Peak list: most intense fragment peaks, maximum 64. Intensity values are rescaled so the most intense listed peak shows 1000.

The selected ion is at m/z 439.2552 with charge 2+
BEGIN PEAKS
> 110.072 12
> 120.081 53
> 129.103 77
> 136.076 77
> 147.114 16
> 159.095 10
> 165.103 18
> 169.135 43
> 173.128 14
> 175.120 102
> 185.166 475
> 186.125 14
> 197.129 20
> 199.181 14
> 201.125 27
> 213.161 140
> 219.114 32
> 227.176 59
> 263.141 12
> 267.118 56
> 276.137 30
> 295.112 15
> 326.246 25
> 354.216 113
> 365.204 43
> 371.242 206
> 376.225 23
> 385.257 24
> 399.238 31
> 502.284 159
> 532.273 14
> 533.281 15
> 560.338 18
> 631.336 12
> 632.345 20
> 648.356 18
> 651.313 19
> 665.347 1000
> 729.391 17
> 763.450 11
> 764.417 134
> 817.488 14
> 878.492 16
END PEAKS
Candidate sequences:
- LVYMPVR, firm
Elemental formula: C41H68N10O9S; Calculated mass: 876.4891 Da; Error: +7.6 ppm; Cleavages seen: 5 of 6; Protein match: Glutamate--tRNA ligase (gltX, A0A8S0W6P9); Protein's organism: Acididesulfobacillus acetoxydans
Fragment ions:
imm. Y: 136.076
internal PV-CO: 169.135
y1: 175.120
a2: 185.166
internal PV: 197.129
b2: 213.161
internal VY: 263.141
internal YM-CO: 267.118
internal YM: 295.112
y3-NH3: 354.216
y3: 371.242
b3: 376.225
y4: 502.284
y5: 665.347
y6: 764.417

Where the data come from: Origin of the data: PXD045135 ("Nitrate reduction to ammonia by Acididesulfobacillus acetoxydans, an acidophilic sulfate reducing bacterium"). The sample was sourced from Acididesulfobacillus acetoxydans. Cells sonicated, proteins reduced, alkylated, captured by protein aggregation capture, trypsin digested, C8 cleanup; nanoLC EASY-nLC1000 C18 50 min gradient, Orbitrap Exploris 480 DDA, MaxQuant LFQ. The sample: strain: DSM 29876; material: cells; medium: anoxic basal medium with glycerol and yeast extract; time: mid-exponential phase; treatment: sulfate as electron acceptor (20 mM sulfate). Peptides were produced with trypsin as the protease. The spectra come from Orbitrap Exploris 480, and fragmentation was by HCD.